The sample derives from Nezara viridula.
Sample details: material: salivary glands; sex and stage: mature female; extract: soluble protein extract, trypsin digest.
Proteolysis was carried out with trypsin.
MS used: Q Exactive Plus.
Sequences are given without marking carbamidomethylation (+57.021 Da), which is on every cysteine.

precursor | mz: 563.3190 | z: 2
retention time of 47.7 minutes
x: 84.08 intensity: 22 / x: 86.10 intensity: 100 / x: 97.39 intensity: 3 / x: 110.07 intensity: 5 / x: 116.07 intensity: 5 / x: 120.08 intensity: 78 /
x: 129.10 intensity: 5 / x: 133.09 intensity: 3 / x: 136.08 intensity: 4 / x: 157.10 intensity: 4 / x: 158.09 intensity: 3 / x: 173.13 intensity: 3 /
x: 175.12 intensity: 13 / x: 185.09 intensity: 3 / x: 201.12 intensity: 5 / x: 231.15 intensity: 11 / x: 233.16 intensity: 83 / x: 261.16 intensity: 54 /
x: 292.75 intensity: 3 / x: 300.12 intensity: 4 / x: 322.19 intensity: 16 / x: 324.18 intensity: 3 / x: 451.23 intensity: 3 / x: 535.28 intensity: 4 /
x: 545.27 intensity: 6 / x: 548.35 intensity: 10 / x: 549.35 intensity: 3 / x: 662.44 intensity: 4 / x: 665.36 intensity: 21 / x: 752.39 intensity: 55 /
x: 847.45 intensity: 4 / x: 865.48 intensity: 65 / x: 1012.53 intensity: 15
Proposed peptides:
* LFLSTLEFR 99%
Mods: none
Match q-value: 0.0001
Source protein: HEAT repeat-containing protein 1 (NEZAVI_LOCUS5637, A0A9P0H440)
Position in protein: 1759-1767
Neutral mass: 1124.623 Da
Order not fixed by the main ion series: L1-F2, T5-L6
Fragment annotation: {"86.10": "Imm-L/I", "120.08": "Imm-F", "158.09": "y1-NH3", "173.13": "internal-LS-CO", "175.12": "y1", "201.12": "internal-LS", "233.16": "a2", "261.16": "b2", "322.19": "y2", "324.18": "y5-H2O^2", "451.23": "y3", "665.36": "y5", "752.39": "y6", "865.48": "y7"}